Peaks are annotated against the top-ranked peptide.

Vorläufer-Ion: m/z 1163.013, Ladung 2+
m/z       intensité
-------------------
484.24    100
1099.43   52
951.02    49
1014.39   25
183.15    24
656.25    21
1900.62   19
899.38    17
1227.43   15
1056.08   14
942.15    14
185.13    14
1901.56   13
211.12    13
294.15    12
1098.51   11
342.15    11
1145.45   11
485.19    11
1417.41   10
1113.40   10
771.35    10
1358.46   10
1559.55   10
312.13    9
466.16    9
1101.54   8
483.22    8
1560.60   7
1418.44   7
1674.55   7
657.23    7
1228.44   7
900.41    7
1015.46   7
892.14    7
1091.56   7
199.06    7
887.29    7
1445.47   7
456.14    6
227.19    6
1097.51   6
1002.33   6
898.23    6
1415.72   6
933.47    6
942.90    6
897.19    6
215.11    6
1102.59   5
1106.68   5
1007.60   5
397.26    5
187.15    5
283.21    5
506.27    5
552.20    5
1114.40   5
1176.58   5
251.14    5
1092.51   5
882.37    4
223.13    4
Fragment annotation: {"185.13": "y1+", "187.15": "a2+", "215.11": "b2+", "283.21": "y2-NH3+", "294.15": "b3-H2O+", "312.13": "b3+", "397.26": "a4+", "466.16": "y4-H2O+", "484.24": "y4+", "485.19": "y4+ isotope", "656.25": "y6+", "657.23": "y6+ isotope", "771.35": "y7+", "882.37": "y8-NH3+", "899.38": "y8+", "900.41": "y8+ isotope", "951.02": "y17++", "1007.60": "y18++", "1014.39": "y9+", "1015.46": "y9+ isotope", "1056.08": "y19++", "1097.51": "y20-H2O++", "1098.51": "b10+", "1106.68": "y20++", "1113.40": "y10+", "1114.40": "y10+ isotope", "1227.43": "y11+", "1228.44": "y11+ isotope", "1358.46": "y12+", "1445.47": "y13+", "1559.55": "y14+", "1560.60": "y14+ isotope", "1674.55": "y15+", "1900.62": "y17+", "1901.56": "y17+ isotope"}
Putative peptide: LTPLPEDNSMNVDQDGDPSDR(+10) (0.99)
Elemental formula: C87[13C]6H147N23[15N]4O40S
Calculated monoisotopic mass: 2324.0102 Da
Matched intensity: 64%
Bond coverage: 16 of 20
From protein: DNA-dependent protein kinase catalytic subunit (PRKDC, P78527)
Residues: 3197-3217
Neutral mass: 2324.011 Da
Order taken from the database: P5-E6, G16-D17, P18-D20

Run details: Sample origin: Homo sapiens. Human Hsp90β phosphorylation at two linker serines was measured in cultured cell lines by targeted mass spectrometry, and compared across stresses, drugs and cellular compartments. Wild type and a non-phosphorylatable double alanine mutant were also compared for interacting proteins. Spectra were acquired on Orbitrap Fusion. Fragments were measured at unit resolution, so match them within 0.5 m/z.